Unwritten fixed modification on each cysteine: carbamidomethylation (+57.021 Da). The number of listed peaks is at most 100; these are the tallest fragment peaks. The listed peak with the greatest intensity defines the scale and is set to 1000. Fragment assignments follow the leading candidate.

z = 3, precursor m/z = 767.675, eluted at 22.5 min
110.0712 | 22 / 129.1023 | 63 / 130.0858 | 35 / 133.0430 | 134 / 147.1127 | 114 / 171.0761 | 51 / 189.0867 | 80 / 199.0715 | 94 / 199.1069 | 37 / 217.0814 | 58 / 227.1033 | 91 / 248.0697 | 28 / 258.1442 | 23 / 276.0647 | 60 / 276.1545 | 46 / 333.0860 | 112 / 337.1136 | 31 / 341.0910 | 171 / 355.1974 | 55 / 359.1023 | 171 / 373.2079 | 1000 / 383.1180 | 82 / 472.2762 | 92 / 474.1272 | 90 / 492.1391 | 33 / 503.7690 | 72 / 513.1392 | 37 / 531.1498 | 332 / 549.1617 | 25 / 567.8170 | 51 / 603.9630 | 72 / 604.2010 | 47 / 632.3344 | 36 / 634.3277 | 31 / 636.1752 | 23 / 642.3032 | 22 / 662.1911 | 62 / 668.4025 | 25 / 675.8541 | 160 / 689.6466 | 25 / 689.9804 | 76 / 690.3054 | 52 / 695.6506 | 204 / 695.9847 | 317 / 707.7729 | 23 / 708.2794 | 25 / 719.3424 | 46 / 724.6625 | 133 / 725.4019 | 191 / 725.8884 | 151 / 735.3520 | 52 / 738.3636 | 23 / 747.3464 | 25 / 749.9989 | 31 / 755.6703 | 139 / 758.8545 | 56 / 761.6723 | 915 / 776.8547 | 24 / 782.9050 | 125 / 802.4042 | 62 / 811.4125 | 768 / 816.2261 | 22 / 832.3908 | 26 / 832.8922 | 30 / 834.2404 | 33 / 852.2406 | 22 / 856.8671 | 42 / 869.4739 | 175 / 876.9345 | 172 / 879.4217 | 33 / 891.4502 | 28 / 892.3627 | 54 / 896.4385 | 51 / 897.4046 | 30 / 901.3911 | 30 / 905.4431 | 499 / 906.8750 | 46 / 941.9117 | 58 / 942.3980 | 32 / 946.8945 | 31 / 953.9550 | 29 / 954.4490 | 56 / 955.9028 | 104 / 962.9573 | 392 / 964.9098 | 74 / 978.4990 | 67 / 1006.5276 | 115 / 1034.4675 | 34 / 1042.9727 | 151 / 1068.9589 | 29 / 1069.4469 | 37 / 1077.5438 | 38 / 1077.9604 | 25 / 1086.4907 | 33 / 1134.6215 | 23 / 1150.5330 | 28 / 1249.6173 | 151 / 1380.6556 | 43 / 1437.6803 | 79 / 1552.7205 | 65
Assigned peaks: [(147.1127, "y1 +K"), (276.1545, "y2 +E"), (373.2079, "y3 +P"), (472.2762, "y4 +V"), (668.4025, "y6 +PV"), (869.4739, "y9 +GSG"), (1006.5276, "y10 +H"), (503.7690, "y10++"), (1134.6215, "y11 +K"), (567.8170, "y11++"), (632.3344, "y12++ +E"), (675.8541, "y13++ +S"), (782.9050, "y15++ +DV"), (811.4125, "y16++ +G"), (876.9345, "y17++ +M"), (905.4431, "y18++ +G"), (962.9573, "y19++ +D"), (642.3032, "y19+++"), (1042.9727, "y20++ +C"), (695.6506, "y20+++"), (1086.4907, "y21++ +S"), (724.6625, "y21+++"), (217.0814, "b2 +ES"), (492.1391, "b4 +CD"), (549.1617, "b5 +G"), (852.2406, "b8 +MGD"), (964.9098, "b19++"), (1077.9604, "b21++ +PE"), (129.1023, "y1-H2O"), (130.0858, "y1-NH3"), (258.1442, "y2-H2O"), (355.1974, "y3-H2O"), (802.4042, "y16-H2O++"), (896.4385, "y18-H2O++"), (953.9550, "y19-H2O++"), (954.4490, "y19-NH3++"), (1034.4675, "y20-NH3++"), (199.0715, "b2-H2O"), (359.1023, "b3-H2O"), (474.1272, "b4-H2O"), (531.1498, "b5-H2O"), (662.1911, "b6-H2O"), (834.2404, "b8-H2O"), (707.7729, "b13-H2O++"), (955.9028, "b19-H2O++"), (1068.9589, "b21-H2O++"), (1069.4469, "b21-NH3++"), (189.0867, "a2"), (761.6723, "parent-H2O+++"), (199.1069, "int PE-CO"), (227.1033, "int PE"), (248.0697, "int SC"), (276.0647, "int CD"), (333.0860, "int CDG"), (110.0712, "immonium H"), (133.0430, "immonium C(cam)"), (695.9847, "y20+++ isotope"), (708.2794, "b13-H2O++ isotope")]
Best match: ESCDGMGDVSEKHGSGPVVPEK, near certain, 99%
Monoisotopic mass: 2300.0049 Da; Share of listed intensity explained: 77%; Residues whose order the peaks leave open: G14-G16, P17-V18

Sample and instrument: Precursors were fragmented using HCD. Source: synthetic peptides.